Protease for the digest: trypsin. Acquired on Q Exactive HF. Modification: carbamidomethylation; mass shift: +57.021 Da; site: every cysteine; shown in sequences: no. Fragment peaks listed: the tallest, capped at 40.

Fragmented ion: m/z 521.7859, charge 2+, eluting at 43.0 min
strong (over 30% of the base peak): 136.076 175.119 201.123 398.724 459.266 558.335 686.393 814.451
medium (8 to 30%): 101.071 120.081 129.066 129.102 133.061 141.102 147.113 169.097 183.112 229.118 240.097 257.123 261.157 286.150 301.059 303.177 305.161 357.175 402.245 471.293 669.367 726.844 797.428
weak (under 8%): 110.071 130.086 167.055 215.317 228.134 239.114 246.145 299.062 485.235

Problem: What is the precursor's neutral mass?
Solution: First m/z − 1.00728, then × 2: 1041.557 Da.

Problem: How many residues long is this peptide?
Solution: Peptide length = 9 residues.

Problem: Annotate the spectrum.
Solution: Q immonium = 101.071, y1 = 175.119, a2 = 201.123, int(QV) = 228.134, b2 = 229.118, int(QQ) = 257.123, y2-NH3 = 286.150, y2 = 303.177, b3 = 357.175, y3 = 402.245, y4 = 459.266, b4 = 485.235, y5 = 558.335, y6-NH3 = 669.367, y6 = 686.393, y7-NH3 = 797.428, y7 = 814.451

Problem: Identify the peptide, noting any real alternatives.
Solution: DLQQVGVQR (prob. 0.99)

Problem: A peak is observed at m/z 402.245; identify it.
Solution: m/z 402.245, ion y3, the last 3 residues (VQR), charge 1+.